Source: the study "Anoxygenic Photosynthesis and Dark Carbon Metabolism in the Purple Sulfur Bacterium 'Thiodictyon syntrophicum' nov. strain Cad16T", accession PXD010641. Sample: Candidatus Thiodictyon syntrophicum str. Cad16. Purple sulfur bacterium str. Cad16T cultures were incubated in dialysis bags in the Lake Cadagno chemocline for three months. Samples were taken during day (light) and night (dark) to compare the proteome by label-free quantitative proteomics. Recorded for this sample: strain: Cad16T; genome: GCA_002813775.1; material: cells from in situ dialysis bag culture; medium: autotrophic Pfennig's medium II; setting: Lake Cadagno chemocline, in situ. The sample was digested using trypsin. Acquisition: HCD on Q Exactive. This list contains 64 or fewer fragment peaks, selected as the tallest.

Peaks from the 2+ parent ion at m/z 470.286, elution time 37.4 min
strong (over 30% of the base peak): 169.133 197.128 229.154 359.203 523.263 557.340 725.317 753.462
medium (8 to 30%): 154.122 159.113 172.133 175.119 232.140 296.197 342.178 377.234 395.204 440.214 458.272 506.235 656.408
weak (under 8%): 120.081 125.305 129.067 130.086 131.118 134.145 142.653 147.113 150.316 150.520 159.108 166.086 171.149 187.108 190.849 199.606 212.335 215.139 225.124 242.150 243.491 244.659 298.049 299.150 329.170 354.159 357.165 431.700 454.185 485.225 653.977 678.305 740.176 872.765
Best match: SVPVVVPSR, probability 0.99
Modified residues: none; Formula: C42H74N12O12; Monoisotopic mass: 938.5549 Da; Bonds covered: 6 of 8; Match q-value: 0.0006; Taxon: Candidatus Thiodictyon
Assigned peaks:
159.113: a2
175.119: y1
187.108: b2
296.197: int VPV
342.178: y3-NH3
359.203: y3
377.234: y7(2+)
458.272: y4
557.340: y5
656.408: y6
753.462: y7